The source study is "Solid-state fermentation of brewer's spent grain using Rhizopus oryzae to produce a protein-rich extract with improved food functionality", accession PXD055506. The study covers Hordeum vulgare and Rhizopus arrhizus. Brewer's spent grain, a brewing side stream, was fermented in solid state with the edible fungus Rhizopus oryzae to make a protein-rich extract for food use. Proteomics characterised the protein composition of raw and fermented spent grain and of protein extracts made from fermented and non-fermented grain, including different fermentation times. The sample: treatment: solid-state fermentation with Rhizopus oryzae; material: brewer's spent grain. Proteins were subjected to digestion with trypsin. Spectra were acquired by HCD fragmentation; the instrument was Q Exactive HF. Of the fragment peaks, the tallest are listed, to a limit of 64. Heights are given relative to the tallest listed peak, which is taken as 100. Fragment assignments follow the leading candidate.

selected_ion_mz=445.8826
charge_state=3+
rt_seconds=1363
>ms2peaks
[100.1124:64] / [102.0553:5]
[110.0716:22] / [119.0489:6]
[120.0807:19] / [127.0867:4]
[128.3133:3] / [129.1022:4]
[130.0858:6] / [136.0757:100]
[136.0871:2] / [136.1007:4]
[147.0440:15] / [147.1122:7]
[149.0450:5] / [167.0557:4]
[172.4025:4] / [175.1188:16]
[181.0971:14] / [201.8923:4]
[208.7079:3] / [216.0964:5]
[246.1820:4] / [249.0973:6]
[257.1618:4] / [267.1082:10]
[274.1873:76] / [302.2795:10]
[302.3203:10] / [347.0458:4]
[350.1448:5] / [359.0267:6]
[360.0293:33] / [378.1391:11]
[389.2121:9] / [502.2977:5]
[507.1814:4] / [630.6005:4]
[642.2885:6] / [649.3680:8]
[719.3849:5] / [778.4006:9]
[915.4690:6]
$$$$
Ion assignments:
136.0757	imm Y
274.1873	y(2)
110.0716	imm H
120.0807	imm F
175.1188	y(1)
267.1082	internal EH
389.2121	y(3)
778.4006	y(6)
649.3680	y(5)
249.0973	internal EH-H2O
915.4690	y(7)
102.0553	imm E
502.2977	y(4)
257.1618	y(2)-NH3
Candidate: YQEHEFIDVR
Confidence: 0.99
Close rivals: none close
PTMs: none
Formula: C60H86N16O19
Theoretical neutral mass: 1334.6255 Da
Backbone bonds with an ion: 7 of 9
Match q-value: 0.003